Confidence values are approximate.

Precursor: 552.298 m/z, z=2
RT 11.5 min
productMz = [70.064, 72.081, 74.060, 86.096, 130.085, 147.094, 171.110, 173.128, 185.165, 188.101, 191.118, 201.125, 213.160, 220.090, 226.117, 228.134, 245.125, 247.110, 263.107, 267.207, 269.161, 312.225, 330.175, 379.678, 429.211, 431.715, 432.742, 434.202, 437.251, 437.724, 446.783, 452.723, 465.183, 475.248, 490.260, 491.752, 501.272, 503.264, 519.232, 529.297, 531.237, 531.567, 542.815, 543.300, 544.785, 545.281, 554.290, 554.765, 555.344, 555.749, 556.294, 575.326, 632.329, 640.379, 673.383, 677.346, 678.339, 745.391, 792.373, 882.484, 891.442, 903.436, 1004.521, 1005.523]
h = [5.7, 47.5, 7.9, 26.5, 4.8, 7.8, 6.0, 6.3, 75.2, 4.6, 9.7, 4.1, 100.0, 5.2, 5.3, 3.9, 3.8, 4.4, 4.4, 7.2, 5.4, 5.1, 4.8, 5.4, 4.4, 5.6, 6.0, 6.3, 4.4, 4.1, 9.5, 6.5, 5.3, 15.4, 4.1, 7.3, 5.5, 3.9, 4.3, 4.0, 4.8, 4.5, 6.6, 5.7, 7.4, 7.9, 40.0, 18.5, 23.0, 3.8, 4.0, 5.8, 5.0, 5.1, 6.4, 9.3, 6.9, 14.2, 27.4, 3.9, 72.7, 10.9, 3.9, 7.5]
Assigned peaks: 677.346 -> y(6), 792.373 -> y(7) +D, 891.442 -> y(8) +V, 1004.521 -> y(9) +L, 213.160 -> b(2) +VL, 312.225 -> b(3) +V, 130.085 -> y(1)-NH3, 330.175 -> y(6)-H2O++, 185.165 -> a(2), 543.300 -> precursor-H2O++, 228.134 -> internal-NL, 72.081 -> imm(V), 74.060 -> imm(T), 86.096 -> imm(L/I)
Best match: VLVDSTNLDK (90%)
Modified residues: none | Formula: C47H82N12O18 | Calculated mass: 1102.5870 Da | Intensity explained: 52% | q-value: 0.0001 | Protein: Lon protease (lon, G4T2I4) | Location: 569-578 | Species: Methylotuvimicrobium alcaliphilum | Neutral mass: 1102.581 Da | Order not shown by the fragments: S5-K10

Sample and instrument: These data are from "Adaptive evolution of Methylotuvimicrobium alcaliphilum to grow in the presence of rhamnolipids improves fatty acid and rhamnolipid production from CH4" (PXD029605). Species sampled: Methylotuvimicrobium alcaliphilum 20Z. Digestion of the proteins employed trypsin. The peptides were measured on 6550 iFunnel Q-TOF LC/MS.